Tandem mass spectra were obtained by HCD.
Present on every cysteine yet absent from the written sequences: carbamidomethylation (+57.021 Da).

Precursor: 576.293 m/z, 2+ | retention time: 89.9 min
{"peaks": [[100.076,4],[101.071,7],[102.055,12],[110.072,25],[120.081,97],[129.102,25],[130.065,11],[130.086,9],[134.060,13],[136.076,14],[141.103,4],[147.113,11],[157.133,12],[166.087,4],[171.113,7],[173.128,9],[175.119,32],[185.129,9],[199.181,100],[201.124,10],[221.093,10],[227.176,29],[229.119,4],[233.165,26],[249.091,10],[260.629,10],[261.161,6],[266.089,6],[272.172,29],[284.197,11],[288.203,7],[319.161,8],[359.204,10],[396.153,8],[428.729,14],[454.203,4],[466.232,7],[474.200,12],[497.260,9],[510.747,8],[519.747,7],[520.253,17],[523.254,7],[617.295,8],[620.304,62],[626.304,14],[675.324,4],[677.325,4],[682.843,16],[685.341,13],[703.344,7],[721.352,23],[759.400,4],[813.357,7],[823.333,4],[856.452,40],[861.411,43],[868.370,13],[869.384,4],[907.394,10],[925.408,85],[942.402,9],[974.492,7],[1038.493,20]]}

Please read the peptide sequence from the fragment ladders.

The precursor sits at m/z 576.293 with charge 2+, so the neutral mass is 1150.571 Da.

We read the y series from the C-terminus, starting from water plus a proton (19.018):
y1 147.113: +128.095 = K
y3 319.161: +172.048 = a gap that could be D + G
y4 466.232: +147.071 = F
y5 523.254: +57.022 = G
y6 620.304: +97.050 = P
y7 721.352: +101.048 = T
y9 925.408: +204.056 = a gap that could be G + M(+15.99)
y10 1038.493: +113.085 = L/I
The last y ion falls 113.09 short of MH+, which corresponds to L/I

b series read N-terminus first; origin at a proton (1.007):
b2 227.176: +226.169 = possibly L/I + L/I
b3 284.197: +57.021 = G

Given the precursor mass, the b ion at 284.197 and the y ion at 721.352 break bonds that are 147.04 apart: M(+15.99)

Partial sequence: LLGM[Oxidation]TPGF[172.048]K. Any L could be I.

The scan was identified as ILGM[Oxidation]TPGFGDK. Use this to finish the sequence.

The gap of 172.048 is GD, calculated 172.048.
The whole peptide comes to 1150.569 Da, against 1150.571 measured.

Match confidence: 99%
Assigned peaks: 120.08 (F immonium), 129.10 (y1-H2O), 130.09 (y1-NH3), 147.11 (y1), 171.11 (LG internal), 199.18 (a2), 227.18 (b2), 249.09 (M[Oxidation]T internal), 284.20 (b3), 319.16 (y3), 454.20 (y9-H2O²⁺), 466.23 (y4), 474.20 (PGFGD internal), 510.75 (y10-H2O²⁺), 519.75 (y10²⁺), 523.25 (y5), 620.30 (y6), 703.34 (y7-H2O), 721.35 (y7), 861.41 (y9-CH4SO), 907.39 (y9-H2O), 925.41 (y9), 974.49 (y10-CH4SO), 1038.49 (y10)